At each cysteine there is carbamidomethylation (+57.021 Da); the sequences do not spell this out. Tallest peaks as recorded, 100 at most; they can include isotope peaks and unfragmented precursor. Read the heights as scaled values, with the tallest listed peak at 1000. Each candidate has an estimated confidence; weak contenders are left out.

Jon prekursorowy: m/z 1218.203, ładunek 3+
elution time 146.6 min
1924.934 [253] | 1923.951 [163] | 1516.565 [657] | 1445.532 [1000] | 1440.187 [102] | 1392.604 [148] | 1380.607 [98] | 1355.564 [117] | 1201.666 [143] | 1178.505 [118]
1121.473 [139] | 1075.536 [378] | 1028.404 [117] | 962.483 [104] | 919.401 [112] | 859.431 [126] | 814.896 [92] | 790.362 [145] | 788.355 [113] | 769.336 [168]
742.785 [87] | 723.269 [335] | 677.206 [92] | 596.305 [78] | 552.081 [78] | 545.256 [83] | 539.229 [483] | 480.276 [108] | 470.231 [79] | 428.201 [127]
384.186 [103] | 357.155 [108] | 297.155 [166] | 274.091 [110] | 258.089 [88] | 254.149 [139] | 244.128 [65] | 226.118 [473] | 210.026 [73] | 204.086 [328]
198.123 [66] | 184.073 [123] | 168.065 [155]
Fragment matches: 539.23 y4 | 769.34 y6 | 1028.40 y9 | 1445.53 y12 | 723.27 y12^2 | 1516.57 y13 | 357.16 b3 | 428.20 b4 | 790.36 b7 | 919.40 b8 | 198.12 PQ-CO internal | 226.12 PQ internal | 244.13 DK internal | 258.09 PC internal | 297.16 PQA internal | 384.19 PQAS internal
Top hit: MPQASFQEMGGM[Oxidation]VDKIVATVAPCCSGDMVTCMK
Certainty: 50%
Alternative assignments: MPQASFQEM[Oxidation]GGMVDKIVATVAPCCSGDMVTCMK, probability 35%
Taxon: Salmo salar

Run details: The analysed material came from Salmo salar. Recorded for this sample: material: blood plasma. The protease here was trypsin. Spectra from Q Exactive.